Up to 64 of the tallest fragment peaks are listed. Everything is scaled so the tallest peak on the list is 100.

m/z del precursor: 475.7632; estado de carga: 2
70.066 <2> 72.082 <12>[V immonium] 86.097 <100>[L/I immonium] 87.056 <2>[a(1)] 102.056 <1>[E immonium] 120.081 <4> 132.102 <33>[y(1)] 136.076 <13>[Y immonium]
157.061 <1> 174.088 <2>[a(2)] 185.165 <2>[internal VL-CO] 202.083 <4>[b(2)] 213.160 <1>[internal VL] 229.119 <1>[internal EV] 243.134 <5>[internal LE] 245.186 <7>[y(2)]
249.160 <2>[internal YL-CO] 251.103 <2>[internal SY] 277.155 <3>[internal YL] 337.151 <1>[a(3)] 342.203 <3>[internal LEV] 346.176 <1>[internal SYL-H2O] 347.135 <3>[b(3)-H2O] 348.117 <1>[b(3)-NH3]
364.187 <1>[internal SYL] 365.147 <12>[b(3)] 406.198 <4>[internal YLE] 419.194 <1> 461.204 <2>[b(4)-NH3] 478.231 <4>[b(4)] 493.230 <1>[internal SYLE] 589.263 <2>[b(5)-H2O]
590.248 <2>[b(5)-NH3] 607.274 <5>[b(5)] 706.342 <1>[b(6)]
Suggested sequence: NSYLEVLL - near certain, 99%
PTMs: none
Elemental formula: C44H71N9O14
Theoretical neutral mass: 949.5120 Da
Precursor error: -0.2 ppm
Bonds covered: 6 of 7
Source protein: Protein disulfide-isomerase A6 (Pdia6, Q922R8)
Protein positions: 314-321
Observed mass: 949.512 Da
Order not fixed by the main ion series: N1-S2

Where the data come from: Organism(s): Mus musculus. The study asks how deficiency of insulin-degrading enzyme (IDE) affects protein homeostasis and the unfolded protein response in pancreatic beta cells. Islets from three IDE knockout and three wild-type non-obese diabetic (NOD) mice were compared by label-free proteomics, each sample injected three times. The peptides come from proteins digested with trypsin. Spectra from timsTOF. The peak lists were processed by MaxQuant, which moves fragments of known charge to their 1+ m/z.